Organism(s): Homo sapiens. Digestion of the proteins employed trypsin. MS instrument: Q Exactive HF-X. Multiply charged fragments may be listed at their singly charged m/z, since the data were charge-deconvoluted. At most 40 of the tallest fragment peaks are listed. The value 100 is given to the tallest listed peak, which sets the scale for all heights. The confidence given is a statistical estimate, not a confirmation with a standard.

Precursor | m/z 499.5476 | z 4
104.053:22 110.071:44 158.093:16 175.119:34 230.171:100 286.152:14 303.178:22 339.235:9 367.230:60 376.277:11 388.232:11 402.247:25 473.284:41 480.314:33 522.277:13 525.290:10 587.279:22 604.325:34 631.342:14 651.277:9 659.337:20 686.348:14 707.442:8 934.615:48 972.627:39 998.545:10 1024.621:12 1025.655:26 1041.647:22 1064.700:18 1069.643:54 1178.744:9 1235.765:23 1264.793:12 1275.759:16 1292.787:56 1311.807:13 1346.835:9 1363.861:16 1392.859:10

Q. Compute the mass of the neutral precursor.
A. 1994.161 Da; that is (m/z − 1.00728) times 4.

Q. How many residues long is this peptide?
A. The peptide has 15 residues.

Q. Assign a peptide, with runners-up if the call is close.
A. {"[TMT6plex]-HILNK[TMT6plex]NGGVMAVGAR": "99%"}

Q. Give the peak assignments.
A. 104.05 = imm M; 110.07 = imm H; 158.09 = y1-17; 175.12 = y1; 230.17 = tag ion; 286.15 = y3-17; 303.18 = y3; 339.24 = a1; 367.23 = b1; 402.25 = y4; 473.28 = y5; 480.31 = b2; 604.33 = y6; 707.44 = b4; 1064.70 = b5; 1178.74 = b6; 1235.77 = b7; 1264.79 = a8; 1275.76 = b8-17; 1292.79 = b8

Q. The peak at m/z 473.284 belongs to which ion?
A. The ion y5 gives the peak at m/z 473.284; it corresponds to the last 5 residues (AVGAR), charge 1+.

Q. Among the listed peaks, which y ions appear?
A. y1, y3, y4, y5 and y6.